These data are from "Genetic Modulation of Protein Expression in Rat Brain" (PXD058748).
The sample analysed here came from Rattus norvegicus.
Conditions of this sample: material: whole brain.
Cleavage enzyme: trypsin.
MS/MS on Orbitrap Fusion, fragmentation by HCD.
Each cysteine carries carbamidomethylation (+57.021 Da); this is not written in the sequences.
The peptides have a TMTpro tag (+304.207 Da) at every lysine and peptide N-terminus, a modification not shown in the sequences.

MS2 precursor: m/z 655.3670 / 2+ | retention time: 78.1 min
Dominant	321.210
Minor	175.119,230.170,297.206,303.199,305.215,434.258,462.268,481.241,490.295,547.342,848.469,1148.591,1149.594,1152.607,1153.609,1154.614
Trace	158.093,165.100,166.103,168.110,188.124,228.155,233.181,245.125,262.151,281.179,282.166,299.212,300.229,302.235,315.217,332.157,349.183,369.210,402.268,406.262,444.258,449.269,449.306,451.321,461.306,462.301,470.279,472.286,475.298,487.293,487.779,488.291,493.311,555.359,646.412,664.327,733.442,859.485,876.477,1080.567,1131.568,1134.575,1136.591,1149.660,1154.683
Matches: {"ELVSDISSR": "99%"}
Molecular formula: C49[13C]7H97N13[15N]2O20; Monoisotopic mass: 1308.7210 Da; Bonds covered: 8 of 8; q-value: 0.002; Protein: AT hook containing transcription factor 1 (Ahctf1, A0A0G2K160); Location: 2189-2197; Taxon: Rattus norvegicus; Observed mass: 1308.719 Da
Fragment ions: 158.093 (y1-NH3), 175.119 (y1), 245.125 (y2-NH3), 262.151 (y2), 305.215 (intact tag), 332.157 (y3-NH3), 349.183 (y3), 406.262 (a1), 434.258 (b1), 444.258 (y4-H2O), 462.268 (y4), 547.342 (b2), 646.412 (b3), 664.327 (y6), 733.442 (b4), 848.469 (b5), 876.477 (y8)